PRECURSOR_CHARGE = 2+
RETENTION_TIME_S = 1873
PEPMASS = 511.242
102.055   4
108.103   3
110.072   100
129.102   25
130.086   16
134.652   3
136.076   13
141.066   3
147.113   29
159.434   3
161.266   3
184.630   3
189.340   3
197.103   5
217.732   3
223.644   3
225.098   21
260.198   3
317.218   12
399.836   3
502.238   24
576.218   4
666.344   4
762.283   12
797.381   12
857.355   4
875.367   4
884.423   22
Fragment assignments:
y1: 147.113
y2: 260.198
y3: 317.218
y6: 666.344
y7: 797.381
y8: 884.423
b2: 225.098
b5: 576.218
b7: 762.283
b8: 875.367
y1-H2O: 129.102
y1-NH3: 130.086
b8-H2O: 857.355
a2: 197.103
prec-H2O++: 502.238
immonium E: 102.055
immonium H: 110.072
immonium Y: 136.076
Possible identities: {"HSMGYEGLK": "99%"}
Modified residues: none
Matched intensity: 91%
Backbone bonds with an ion: 7 of 8
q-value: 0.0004
Protein's organism: Mus musculus
Precursor neutral mass: 1020.469 Da

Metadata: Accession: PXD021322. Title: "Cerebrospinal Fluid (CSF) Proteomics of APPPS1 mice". Taxonomy: Mus musculus. Experimental condition: material: cerebrospinal fluid; time: adult. The peptides result from digestion with trypsin. The peptide ions were fragmented by HCD; the mass spectrometer was Q Exactive.